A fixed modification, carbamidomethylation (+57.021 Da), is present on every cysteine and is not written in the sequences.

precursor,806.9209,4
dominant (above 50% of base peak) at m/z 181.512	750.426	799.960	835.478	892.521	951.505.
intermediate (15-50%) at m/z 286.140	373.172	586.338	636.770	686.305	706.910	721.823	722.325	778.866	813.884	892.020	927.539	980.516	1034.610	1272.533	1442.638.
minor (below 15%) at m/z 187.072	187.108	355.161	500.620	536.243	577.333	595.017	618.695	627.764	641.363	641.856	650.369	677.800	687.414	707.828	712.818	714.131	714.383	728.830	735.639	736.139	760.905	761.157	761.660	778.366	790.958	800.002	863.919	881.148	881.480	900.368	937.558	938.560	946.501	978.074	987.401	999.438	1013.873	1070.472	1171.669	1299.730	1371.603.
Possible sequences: {"ADVSPDGRTEDEVALAVSLQHPHLTQVLAR": "99%"}
Precursor mass error: -1.3 ppm
Measured neutral mass: 3223.654 Da
Residues the ladder does not order: A1-D2, P5-E12, H23-L24, T25-R30
Matched peaks: 187.07 -> b2; 187.11 -> internal VS; 286.14 -> b3; 355.16 -> b4-H2O; 373.17 -> b4; 500.62 -> y13+++; 577.33 -> y10-H2O++; 586.34 -> y10++; 595.02 -> y16+++; 618.70 -> y17+++; 627.76 -> b12-H2O++; 636.77 -> b12++; 641.36 -> y11-H2O++; 641.86 -> y11-NH3++; 650.37 -> y11++; 686.31 -> b13++; 687.41 -> y6; 706.91 -> y12++; 712.82 -> b14-H2O++; 721.82 -> b14++; 722.33 -> b14++ M+1; 735.64 -> y27++++; 750.43 -> y13++; 778.37 -> b15++; 778.87 -> b15++ M+1; 790.96 -> y14-H2O++; 799.96 -> y14++; 813.88 -> b16++; 835.48 -> y15++; 892.02 -> y16++; 892.52 -> y16++ M+1; 927.54 -> y17++; 937.56 -> y8; 951.51 -> y26+++; 980.52 -> y27+++; 1034.61 -> y9; 1171.67 -> y10; 1272.53 -> b12; 1299.73 -> y11; 1371.60 -> b13; 1442.64 -> b14

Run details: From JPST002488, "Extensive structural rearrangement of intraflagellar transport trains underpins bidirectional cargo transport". The origin of the sample is Chlamydomonas reinhardtii. Sample conditions: strain: CC-4422 (dhc1b-3, mt+); genotype: dhc1b-3 temperature-sensitive dynein-2 heavy chain mutant; material: cilia; treatment: 34 °C for 10 hours, in situ DSSO cross-linking; medium: Tris-acetate-phosphate (TAP); extract: DSSO cross-linked peptides, size exclusion chromatography fraction; fraction: SEC A4. enzyme=trypsin. Spectrometer: Orbitrap Eclipse.